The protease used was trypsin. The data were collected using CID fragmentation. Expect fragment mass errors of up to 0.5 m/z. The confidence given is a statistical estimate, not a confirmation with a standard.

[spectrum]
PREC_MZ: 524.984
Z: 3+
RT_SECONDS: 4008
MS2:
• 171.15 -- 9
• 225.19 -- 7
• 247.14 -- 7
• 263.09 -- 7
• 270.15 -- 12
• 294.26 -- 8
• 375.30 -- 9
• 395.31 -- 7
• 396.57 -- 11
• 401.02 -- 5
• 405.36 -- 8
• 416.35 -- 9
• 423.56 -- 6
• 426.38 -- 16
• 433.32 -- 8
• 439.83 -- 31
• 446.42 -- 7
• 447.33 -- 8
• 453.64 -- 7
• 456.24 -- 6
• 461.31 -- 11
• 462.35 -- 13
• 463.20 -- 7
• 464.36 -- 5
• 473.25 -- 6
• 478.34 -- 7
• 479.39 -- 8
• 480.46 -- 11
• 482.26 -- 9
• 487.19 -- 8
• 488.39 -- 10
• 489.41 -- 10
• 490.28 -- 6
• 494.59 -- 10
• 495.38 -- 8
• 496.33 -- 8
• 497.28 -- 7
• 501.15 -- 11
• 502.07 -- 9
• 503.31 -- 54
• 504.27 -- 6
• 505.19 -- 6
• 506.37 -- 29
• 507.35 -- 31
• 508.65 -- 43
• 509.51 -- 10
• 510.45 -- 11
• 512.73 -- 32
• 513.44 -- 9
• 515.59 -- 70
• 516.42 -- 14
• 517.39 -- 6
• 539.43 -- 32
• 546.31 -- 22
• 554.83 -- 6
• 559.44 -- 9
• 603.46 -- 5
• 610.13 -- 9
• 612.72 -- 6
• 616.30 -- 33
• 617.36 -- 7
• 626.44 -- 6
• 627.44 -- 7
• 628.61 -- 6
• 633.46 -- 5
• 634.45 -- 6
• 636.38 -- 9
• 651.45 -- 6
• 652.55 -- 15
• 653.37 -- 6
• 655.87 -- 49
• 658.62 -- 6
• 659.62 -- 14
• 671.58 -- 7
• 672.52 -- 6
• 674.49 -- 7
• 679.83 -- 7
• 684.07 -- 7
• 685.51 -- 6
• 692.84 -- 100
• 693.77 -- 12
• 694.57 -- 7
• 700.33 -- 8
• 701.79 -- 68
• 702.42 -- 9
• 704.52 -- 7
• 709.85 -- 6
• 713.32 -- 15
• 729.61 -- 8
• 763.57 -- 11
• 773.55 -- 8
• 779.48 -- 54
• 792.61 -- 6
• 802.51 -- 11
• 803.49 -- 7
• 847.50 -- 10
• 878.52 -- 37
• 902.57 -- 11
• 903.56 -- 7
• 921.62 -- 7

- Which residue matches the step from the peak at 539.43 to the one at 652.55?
  The gap equals 113.12 and corresponds to leucine or isoleucine (L/I), which has a residue mass of 113.08.

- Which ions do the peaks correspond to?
  426.38,y4
539.43,y5
652.55,y6
636.38,y12^2+
702.42,y13^2+
171.15,b2
763.57,b7
674.49,b13^2+
802.51,b8-18
461.31,b9^2+ or y9-18^2+
653.37,y6 isotope
803.49,b8-18 isotope

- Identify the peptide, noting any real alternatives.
  AVMK[+8.0142]PVEGTILTVAK[+8.0142], 99%

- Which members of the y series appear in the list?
  y4, y5, y6, y12 and y13.

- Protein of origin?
  Uncharacterized protein SAV1226 (SAV1226, Q99UP2), residues 123 to 137.